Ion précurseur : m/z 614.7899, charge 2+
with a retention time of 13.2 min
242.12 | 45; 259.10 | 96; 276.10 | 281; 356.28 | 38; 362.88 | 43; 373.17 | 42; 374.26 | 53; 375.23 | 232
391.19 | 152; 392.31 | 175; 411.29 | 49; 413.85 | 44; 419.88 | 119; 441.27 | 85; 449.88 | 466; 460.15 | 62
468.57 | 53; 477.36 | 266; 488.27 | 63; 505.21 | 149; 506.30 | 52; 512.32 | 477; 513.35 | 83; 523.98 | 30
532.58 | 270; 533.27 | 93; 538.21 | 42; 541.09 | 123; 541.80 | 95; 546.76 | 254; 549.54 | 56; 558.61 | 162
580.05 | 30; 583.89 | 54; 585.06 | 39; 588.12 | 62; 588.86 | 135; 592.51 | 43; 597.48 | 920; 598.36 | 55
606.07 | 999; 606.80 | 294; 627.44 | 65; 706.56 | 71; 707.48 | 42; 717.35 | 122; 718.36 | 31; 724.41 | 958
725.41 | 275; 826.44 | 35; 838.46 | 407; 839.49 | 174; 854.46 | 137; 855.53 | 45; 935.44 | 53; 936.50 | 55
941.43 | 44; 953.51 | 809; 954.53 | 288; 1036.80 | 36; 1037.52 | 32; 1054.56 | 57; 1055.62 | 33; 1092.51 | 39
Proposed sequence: FQDNPDHSIR
Confidence: 0.99
PTMs: none; Molecular formula: C52H77N17O18; Calculated monoisotopic mass: 1227.5632 Da; Bond coverage: 8 of 9; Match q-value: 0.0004; Source protein: Uncharacterized sugar epimerase YhfK (yhfK, O07609)
Peak identities:
| m/z | ion |
|---|---|
| 606.07 | p-H2O++ |
| 724.41 | y(6) |
| 953.51 | y(8) |
| 512.32 | y(4) |
| 838.46 | y(7) |
| 954.53 | y(8) isotope |
| 276.10 | b(2) |
| 725.41 | y(6) isotope |
| 477.36 | y(8)++ or a(4) |
| 375.23 | y(3) |
| 839.49 | y(7) isotope |
| 391.19 | b(3) |
| 505.21 | b(4) |
| 854.46 | b(7) |
| 717.35 | b(6) |
| 419.88 | y(7)++ |
| 259.10 | b(2)-NH3 |
| 513.35 | y(4) isotope |
| 627.44 | y(5) |
| 488.27 | b(4)-NH3 |
| 1054.56 | b(9) |
| 936.50 | y(8)-NH3 |
| 374.26 | b(3)-NH3 |
| 935.44 | y(8)-H2O |
| 506.30 | b(4) isotope |
| 855.53 | b(7) isotope |
| 941.43 | b(8) |
| 362.88 | y(6)++ |
| 373.17 | b(3)-H2O |
| 826.44 | a(7) |
| 1055.62 | b(9) isotope |
| 1037.52 | b(9)-NH3 |
| 718.36 | b(6) isotope |

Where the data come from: Source species: Bacillus subtilis subsp. subtilis str. 168. Experimental condition: strain: 168 trp+; material: cells (intracellular proteins); extract: Lys-C digest; method: LTQ Orbitrap Elite, CID. These are CID spectra. Fragment m/z values are accurate only to about 0.5.